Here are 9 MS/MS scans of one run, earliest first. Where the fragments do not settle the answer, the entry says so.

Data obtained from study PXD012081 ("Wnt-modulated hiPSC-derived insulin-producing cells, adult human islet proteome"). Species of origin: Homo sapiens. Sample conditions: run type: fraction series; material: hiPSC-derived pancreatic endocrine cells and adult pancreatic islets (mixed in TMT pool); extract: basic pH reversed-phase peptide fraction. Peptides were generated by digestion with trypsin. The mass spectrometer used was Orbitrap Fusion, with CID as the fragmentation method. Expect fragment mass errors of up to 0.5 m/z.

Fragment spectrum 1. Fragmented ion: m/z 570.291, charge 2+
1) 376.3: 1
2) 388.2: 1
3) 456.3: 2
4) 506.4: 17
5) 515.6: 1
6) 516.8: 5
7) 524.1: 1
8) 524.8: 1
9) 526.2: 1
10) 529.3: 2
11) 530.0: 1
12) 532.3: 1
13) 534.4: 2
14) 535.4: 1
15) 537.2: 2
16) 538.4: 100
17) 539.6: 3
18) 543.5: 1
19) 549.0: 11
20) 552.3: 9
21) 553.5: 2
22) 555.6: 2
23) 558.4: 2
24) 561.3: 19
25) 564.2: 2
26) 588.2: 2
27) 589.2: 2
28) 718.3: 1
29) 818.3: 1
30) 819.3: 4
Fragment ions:
- 538.4: y4
- 561.3: p-H2O²⁺
Proposed peptide: (+229.16)-C(+57.02)VLDTM(+15.99)R, 60%

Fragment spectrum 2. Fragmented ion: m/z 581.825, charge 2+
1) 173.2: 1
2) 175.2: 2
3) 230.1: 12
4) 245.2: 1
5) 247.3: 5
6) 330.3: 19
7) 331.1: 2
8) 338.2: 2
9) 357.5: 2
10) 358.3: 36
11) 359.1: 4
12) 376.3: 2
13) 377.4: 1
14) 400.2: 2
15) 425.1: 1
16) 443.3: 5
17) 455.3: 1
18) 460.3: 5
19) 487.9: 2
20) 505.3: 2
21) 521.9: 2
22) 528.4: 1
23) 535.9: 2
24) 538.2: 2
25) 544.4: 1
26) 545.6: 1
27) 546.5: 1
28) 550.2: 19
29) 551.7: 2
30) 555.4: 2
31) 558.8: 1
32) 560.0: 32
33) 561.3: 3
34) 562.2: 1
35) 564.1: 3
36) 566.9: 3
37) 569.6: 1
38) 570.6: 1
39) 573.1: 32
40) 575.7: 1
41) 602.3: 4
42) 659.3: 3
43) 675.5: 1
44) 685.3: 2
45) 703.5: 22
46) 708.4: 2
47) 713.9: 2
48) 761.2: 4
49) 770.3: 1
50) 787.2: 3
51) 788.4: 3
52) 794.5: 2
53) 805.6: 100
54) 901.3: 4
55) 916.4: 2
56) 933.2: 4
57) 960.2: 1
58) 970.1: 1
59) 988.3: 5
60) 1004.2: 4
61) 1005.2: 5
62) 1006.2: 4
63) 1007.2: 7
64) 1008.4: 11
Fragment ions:
- 805.6: y7
- 358.3: b1
- 573.1: p-H2O²⁺
- 703.5: b4
- 330.3: a1
- 460.3: y4
- 443.3: y4-NH3
- 602.3: b3
- 359.1: b1+i
- 561.3: y5
- 788.4: y7-NH3
- 175.2: y1
- 562.2: y5+i
Proposed peptide: (+229.16)-QPFTPTSR, 99%
Matched intensity: 57%
Order taken from the database: P2-F3, P5-S7

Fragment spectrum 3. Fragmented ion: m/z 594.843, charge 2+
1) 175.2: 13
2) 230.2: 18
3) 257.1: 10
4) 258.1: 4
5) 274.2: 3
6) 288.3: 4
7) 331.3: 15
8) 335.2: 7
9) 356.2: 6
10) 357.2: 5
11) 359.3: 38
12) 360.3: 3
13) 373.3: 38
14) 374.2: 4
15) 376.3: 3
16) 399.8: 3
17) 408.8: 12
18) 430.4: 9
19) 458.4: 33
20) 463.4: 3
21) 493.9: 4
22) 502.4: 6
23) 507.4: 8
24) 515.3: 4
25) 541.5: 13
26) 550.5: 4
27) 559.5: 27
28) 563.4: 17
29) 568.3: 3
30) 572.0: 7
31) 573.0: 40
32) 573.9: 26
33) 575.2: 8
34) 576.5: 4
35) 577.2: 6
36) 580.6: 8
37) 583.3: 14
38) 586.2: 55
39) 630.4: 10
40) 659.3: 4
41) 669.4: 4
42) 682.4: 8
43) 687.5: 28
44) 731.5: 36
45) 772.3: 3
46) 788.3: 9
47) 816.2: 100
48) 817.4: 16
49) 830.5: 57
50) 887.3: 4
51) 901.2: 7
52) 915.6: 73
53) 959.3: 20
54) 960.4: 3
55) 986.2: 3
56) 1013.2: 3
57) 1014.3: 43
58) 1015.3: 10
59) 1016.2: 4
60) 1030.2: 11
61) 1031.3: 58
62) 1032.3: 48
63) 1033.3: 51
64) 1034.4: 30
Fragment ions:
- 915.6: b6
- 830.5: y7
- 586.2: p-H2O²⁺
- 359.3: b1
- 373.3: y3
- 731.5: y6
- 458.4: b2
- 687.5: b4
- 559.5: b3
- 331.3: a1
- 175.2: y1
- 541.5: b3-H2O
- 630.4: y5
- 430.4: a2
- 356.2: y3-NH3
- 502.4: y4
- 669.4: b4-H2O
- 374.2: y3+i
- 274.2: y2
- 360.3: b1+i
Proposed peptide: (+229.16)-EVTQEVVR, 99%
Matched intensity: 42%
Order taken from the database: none

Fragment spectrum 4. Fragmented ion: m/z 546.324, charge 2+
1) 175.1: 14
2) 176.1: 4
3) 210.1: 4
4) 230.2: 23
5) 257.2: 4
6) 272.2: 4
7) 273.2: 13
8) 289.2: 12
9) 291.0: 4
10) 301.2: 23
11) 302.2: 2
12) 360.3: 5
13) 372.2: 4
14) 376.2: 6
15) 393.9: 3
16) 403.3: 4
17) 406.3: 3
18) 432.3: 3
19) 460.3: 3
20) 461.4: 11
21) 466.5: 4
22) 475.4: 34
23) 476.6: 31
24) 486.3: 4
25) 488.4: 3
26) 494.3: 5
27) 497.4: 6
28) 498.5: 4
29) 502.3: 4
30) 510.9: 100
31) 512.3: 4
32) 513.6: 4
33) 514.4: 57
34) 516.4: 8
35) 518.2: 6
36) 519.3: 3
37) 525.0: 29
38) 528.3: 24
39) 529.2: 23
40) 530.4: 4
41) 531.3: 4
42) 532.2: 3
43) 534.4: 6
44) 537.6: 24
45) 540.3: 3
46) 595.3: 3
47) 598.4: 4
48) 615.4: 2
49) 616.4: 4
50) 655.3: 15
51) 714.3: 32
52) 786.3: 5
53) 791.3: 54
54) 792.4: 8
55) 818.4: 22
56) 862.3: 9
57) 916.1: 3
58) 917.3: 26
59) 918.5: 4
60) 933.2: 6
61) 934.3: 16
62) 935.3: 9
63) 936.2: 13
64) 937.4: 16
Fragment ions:
- 791.3: y7
- 917.3: b7
- 537.6: p-H2O²⁺
- 301.2: b1
- 818.4: b6
- 655.3: b5
- 175.1: y1
- 273.2: a1
- 289.2: y5-H2O²⁺
- 792.4: y7+i
- 497.4: b3
- 494.3: y4
- 918.5: b7+i
- 598.4: b4
- 595.3: y5
Proposed peptide: (+229.16)-APVTGYVR, 98%
Matched intensity: 29%
Order taken from the database: P2-V3

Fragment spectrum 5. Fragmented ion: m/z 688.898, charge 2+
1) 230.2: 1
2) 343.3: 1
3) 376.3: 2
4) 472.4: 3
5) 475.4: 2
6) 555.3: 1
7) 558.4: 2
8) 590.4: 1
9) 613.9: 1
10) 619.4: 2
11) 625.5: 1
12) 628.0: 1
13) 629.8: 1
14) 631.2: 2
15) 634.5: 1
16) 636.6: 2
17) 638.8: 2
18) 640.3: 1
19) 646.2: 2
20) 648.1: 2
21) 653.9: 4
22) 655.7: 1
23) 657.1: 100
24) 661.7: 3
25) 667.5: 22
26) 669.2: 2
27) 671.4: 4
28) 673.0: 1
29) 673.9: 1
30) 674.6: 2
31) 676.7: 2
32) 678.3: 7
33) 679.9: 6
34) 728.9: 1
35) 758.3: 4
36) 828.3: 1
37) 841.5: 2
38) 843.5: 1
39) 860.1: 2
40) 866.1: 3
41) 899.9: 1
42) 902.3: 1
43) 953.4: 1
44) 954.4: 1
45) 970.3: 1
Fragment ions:
- 679.9: p-H2O²⁺
- 472.4: b2
- 619.4: b3
- 376.3: y1
Proposed peptide: (+229.16)-IEM(+15.99)PGEVK(+229.16), 90%
Matched intensity: 7%
Order taken from the database: I1-E2, P4-V7

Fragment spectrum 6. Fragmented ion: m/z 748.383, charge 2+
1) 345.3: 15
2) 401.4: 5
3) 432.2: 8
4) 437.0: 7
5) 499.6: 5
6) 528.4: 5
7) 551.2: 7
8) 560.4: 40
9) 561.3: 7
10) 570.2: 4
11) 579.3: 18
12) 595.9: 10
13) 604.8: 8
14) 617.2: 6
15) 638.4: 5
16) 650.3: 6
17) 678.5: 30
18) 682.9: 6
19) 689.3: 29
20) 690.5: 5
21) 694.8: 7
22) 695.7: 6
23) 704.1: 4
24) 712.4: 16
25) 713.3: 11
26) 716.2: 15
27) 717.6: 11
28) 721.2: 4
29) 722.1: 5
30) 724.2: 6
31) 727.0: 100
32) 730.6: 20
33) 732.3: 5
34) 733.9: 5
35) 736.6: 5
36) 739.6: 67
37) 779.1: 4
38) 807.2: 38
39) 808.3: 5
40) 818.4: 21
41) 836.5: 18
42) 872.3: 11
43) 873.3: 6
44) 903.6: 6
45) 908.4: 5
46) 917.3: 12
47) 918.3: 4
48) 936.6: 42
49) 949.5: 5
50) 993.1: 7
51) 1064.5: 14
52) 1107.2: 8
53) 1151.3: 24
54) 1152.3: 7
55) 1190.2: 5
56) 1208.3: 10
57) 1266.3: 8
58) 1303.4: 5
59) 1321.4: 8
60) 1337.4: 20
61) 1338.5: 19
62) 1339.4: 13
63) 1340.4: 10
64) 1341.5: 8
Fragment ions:
- 739.6: p-H2O²⁺
- 936.6: b6
- 560.4: y5
- 807.2: b5
- 678.5: b4
- 689.3: y6
- 1151.3: y10
- 818.4: y7
- 579.3: b3
- 345.3: b1
- 1064.5: y9
- 917.3: y8
- 432.2: b2
- 1152.3: y10+i
- 551.2: a3
- 650.3: a4
- 808.3: b5+i
- 908.4: a6
Proposed peptide: (+229.16)-DSFVEEGNTLR, 99%
Matched intensity: 45%
Order taken from the database: G7-R11

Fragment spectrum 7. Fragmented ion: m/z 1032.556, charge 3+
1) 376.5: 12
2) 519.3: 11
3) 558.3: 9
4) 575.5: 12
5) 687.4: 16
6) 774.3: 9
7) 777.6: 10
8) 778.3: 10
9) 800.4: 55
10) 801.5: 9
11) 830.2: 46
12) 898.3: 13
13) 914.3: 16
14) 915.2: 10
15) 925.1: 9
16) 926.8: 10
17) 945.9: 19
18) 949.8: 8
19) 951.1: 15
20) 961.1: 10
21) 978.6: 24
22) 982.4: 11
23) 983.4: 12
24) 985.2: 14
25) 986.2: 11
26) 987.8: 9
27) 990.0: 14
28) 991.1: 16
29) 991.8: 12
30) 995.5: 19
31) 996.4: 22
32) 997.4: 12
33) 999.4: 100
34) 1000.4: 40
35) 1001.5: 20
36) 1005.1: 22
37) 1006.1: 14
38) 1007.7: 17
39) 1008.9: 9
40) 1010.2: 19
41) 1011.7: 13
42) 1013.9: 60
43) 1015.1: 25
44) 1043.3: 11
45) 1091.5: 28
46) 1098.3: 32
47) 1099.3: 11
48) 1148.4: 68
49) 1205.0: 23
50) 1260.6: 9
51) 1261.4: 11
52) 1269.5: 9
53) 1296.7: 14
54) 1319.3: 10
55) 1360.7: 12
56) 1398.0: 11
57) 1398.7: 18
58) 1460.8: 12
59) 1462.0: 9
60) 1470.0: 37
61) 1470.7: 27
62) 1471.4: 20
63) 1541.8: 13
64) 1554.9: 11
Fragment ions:
- 999.4: b18²⁺
- 1148.4: b21²⁺
- 800.4: y5
- 1098.3: y8
- 1091.5: b20²⁺
- 978.6: y17²⁺
- 1205.0: y21²⁺
- 914.3: y6
- 687.4: b5
- 1296.7: b24²⁺
- 898.3: b16²⁺
- 1541.8: y13
- 1360.7: b25²⁺
- 1398.0: y25²⁺
- 1043.3: b8
- 1554.9: b13
- 1099.3: y8+i
- 778.3: b13²⁺
- 915.2: y6+i
- 1319.3: y23²⁺
- 774.3: b6
- 801.5: y5+i
- 1269.5: y22²⁺
Proposed peptide: (+229.16)-ASAVESLRPSQQAPSGSDLANPQAQK(+229.16), 99%
Matched intensity: 42%
Order taken from the database: S2-A3, L7-R8, S10-A13, P14-G16, S17-D18, L19-A20, P22-A24

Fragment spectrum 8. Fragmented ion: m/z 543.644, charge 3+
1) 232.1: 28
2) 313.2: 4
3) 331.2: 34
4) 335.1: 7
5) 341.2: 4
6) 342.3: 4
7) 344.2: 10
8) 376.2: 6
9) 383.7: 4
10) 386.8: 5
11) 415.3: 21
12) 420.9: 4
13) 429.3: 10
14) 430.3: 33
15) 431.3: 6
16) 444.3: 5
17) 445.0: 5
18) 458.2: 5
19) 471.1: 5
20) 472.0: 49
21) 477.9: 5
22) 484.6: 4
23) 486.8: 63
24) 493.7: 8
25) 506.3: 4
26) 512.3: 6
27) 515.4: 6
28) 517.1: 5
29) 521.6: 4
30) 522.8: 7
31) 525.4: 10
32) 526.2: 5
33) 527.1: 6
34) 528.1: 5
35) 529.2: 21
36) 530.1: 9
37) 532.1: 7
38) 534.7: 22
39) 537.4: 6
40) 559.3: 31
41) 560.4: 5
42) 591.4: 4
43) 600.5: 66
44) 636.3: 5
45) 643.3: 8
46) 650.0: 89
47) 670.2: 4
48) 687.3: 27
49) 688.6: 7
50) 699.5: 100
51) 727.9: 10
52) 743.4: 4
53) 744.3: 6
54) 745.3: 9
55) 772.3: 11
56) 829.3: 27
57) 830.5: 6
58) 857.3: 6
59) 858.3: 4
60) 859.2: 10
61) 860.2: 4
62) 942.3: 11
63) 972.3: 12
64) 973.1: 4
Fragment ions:
- 699.5: b11²⁺
- 650.0: b10²⁺
- 600.5: b9²⁺
- 472.0: b7²⁺
- 331.2: y3
- 430.3: y4
- 559.3: y5
- 232.1: y2
- 687.3: y6
- 829.3: b6
- 415.3: b6²⁺
- 942.3: b7
- 772.3: b5
- 344.2: y6²⁺
- 727.9: b12²⁺
- 429.3: y8²⁺ or b2
- 643.3: b4
- 493.7: y9²⁺
- 857.3: y8
- 431.3: y4+i
- 512.3: b3-H2O
- 560.4: y5+i
- 636.3: y12²⁺
- 858.3: y8+i
Proposed peptide: (+229.16)-QATLEGLQEVVGR, 99%
Matched intensity: 66%
Order taken from the database: A2-L4

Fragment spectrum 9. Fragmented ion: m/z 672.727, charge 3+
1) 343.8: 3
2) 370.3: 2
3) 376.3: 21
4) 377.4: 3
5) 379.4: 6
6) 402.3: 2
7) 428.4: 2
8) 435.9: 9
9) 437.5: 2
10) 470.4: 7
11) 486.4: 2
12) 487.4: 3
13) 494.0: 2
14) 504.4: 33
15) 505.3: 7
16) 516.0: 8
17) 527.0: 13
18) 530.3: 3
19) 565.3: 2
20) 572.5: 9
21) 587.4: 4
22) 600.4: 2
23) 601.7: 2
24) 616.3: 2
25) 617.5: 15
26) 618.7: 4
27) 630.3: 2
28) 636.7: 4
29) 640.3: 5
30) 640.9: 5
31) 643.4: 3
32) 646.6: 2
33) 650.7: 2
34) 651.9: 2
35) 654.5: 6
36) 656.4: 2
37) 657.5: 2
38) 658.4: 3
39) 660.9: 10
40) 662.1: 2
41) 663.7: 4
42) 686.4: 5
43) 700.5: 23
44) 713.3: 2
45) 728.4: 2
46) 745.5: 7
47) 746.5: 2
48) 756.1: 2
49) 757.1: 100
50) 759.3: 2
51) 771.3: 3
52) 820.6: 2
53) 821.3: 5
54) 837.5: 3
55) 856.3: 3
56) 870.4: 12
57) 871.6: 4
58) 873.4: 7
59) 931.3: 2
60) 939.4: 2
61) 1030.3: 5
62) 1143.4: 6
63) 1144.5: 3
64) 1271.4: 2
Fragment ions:
- 757.1: b12²⁺
- 504.4: y2
- 700.5: b11²⁺
- 376.3: y1
- 617.5: y3
- 870.4: b7
- 435.9: b7²⁺
- 572.5: b9²⁺
- 516.0: b8²⁺
- 745.5: y4
- 505.3: y2+i
- 686.4: b5
- 587.4: b4
- 487.4: y2-NH3
- 377.4: y1+i
- 746.5: y4+i
Proposed peptide: (+229.16)-SAAQVALC(+57.02)IQQLQK(+229.16), 99%
Matched intensity: 62%
Order taken from the database: S1-Q4, A6-L7